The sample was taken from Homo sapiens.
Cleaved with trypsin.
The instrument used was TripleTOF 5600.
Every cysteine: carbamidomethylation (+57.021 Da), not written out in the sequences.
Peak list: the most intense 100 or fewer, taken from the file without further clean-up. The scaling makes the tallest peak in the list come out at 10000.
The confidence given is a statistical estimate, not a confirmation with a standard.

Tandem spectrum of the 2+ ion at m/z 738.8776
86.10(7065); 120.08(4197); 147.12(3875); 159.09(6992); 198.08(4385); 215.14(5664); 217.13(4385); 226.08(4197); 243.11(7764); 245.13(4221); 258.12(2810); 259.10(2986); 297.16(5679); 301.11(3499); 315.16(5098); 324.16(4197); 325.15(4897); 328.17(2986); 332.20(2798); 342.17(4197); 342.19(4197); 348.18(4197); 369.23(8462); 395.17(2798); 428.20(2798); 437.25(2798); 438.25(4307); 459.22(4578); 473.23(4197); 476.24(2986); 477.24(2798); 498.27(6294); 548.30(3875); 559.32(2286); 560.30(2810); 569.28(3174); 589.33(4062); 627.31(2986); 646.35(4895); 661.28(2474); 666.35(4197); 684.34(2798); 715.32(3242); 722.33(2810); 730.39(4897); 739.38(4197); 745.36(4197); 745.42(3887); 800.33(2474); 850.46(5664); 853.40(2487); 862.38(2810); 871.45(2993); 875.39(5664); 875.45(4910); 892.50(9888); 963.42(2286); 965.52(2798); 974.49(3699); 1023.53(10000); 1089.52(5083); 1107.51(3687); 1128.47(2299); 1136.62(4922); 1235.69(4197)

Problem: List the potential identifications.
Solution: (-17.03)-QNVIM(+15.99)FVGLQGSGK (almost certain)

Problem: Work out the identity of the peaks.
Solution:
86.10 imm L/I
120.08 imm F
198.08 a2
226.08 b2
297.16 a3
325.15 b3
348.18 y4
459.22 y5-NH3
589.33 y6
646.35 y7
715.32 b6-NH3
745.42 y8
875.45 y9-NH3
892.50 y9

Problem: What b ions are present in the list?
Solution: b2 and b3.